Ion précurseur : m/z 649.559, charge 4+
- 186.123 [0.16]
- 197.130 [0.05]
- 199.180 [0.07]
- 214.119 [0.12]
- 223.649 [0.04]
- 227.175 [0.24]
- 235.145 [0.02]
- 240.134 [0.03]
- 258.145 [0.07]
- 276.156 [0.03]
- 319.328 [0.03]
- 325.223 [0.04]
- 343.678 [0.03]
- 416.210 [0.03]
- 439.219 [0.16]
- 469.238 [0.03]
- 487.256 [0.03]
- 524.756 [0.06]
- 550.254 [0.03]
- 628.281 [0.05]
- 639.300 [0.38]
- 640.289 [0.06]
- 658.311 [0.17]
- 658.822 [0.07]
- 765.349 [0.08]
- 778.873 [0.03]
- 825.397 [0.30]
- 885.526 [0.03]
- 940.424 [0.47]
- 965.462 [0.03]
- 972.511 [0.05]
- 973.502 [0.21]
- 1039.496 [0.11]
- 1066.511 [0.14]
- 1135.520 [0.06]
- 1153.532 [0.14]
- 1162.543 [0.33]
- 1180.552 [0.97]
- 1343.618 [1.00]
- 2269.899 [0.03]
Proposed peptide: RMQPDHSITNYVNVDSVAEYEK - 0.99
PTMs: none; Elemental formula: C111H171N31O39S; Explained intensity: 80%; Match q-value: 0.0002; Species: Nitrososphaera viennensis; Measured neutral mass: 2594.207 Da
Peak identities:
internal VN-CO: 186.123
internal VN: 214.119
y2-H2O: 258.145
y2: 276.156
b3: 416.210
y3: 439.219
b9-H2O++: 524.756
y4-H2O: 550.254
b5: 628.281
y5: 639.300
b6: 765.349
b13++: 778.873
y7: 825.397
y8: 940.424
b8: 965.462
y9: 1039.496
b9: 1066.511
y10-H2O: 1135.520
y10: 1153.532
b10-H2O: 1162.543
b10: 1180.552
b11: 1343.618

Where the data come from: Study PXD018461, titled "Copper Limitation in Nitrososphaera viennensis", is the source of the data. Source organism: Nitrososphaera viennensis EN76. Sample details: strain: EN76; material: cells; treatment: copper limitation (TETA chelator); time: 13 days; extract: TRIzol protein extract. Cleavage enzyme: trypsin. The spectra were recorded on Q Exactive Plus. Note that fragments of known charge are reported as if singly charged.